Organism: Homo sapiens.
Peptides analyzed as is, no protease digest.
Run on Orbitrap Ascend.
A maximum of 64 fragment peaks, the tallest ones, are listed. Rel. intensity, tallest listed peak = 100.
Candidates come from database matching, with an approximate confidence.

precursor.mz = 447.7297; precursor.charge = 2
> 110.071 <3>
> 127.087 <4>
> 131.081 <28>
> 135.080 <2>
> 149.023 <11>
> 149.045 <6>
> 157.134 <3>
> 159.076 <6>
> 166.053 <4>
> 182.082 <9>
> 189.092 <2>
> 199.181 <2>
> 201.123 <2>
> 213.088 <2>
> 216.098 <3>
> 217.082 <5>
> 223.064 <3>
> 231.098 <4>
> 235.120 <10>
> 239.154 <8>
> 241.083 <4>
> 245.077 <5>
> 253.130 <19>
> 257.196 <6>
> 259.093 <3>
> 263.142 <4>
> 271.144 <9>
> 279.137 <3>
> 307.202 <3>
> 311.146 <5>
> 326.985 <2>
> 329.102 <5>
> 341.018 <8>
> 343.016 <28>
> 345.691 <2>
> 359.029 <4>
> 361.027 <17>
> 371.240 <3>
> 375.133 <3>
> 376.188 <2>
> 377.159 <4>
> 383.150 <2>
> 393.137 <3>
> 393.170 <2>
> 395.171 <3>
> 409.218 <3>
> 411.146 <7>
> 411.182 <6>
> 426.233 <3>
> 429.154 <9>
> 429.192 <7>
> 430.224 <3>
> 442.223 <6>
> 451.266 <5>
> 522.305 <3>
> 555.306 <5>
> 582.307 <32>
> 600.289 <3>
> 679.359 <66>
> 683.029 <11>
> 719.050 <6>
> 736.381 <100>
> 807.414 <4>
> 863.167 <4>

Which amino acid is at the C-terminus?
Tyrosine, symbol Y.

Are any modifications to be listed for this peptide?
No.

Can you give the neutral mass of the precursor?
893.445 Da; that is (m/z − 1.00728) times 2.

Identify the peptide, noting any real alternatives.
{"SAGPMRLY": "99%"}

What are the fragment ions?
131.081 → a2
159.076 → b2
182.082 → y1
216.098 → b3
442.223 → internal-GPMR
451.266 → y3
582.307 → y4
600.289 → b6
679.359 → y5
736.381 → y6
807.414 → y7

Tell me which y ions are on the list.
y1, y3, y4, y5, y6 and y7.

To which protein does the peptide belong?
RNA-binding protein 39 (RBM39, Q14498), residues 246 to 253.

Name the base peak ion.
The ion at m/z 736.381 is y6, corresponding to the last 6 residues (GPMRLY), charge 1+.

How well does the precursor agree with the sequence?
The calculated m/z is 447.7287, so the error is +2.1 ppm.